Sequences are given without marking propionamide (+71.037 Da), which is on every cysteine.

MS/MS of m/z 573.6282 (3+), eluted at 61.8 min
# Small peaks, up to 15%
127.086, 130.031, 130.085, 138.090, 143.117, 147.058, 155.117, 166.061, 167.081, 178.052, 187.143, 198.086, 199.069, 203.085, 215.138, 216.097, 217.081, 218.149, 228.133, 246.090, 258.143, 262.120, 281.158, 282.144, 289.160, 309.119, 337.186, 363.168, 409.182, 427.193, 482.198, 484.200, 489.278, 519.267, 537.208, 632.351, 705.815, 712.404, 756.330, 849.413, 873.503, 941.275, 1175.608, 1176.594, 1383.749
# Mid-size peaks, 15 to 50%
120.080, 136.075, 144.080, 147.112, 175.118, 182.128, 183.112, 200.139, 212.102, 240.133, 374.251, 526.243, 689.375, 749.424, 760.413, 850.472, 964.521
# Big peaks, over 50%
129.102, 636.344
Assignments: 175.118 y1, 374.251 y3, 489.278 y4, 636.344 y5, 749.424 y6, 850.472 y7, 964.521 y8, 1175.608 y10, 228.133 b2, 281.158 b3-18, 282.144 b3-17, 526.243 b5-18, 200.139 a2, 427.193 int(PNNT), 120.080 imm F
Best hit: QVAMNPNNTIFDAKR
How sure: 99%
Formula: C73H119N23O23S
Calculated mass: 1717.8570 Da
Mass error: +3.4 ppm
Matched intensity: 33%
Bond coverage: 9 of 14
Residues the ladder does not order: Q1-V2, A3-N5, P6-N7, A13-K14

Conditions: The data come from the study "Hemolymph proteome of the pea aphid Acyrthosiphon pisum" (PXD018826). The material is from Acyrthosiphon pisum. Hemolymph from 150 adults pooled, centrifuged; supernatant separated by 2D electrophoresis, silver stained; spots excised, reduced, alkylated, trypsin digested; nanoLC C18 (PepMap) Q Exactive, Top10 HCD data-dependent acquisition. Sample details: strain: LL01; material: hemolymph; extract: hemolymph supernatant, 2D gel spot, trypsin digest; fraction: 2D gel spot 7. The digestion used trypsin. Measured on Q Exactive.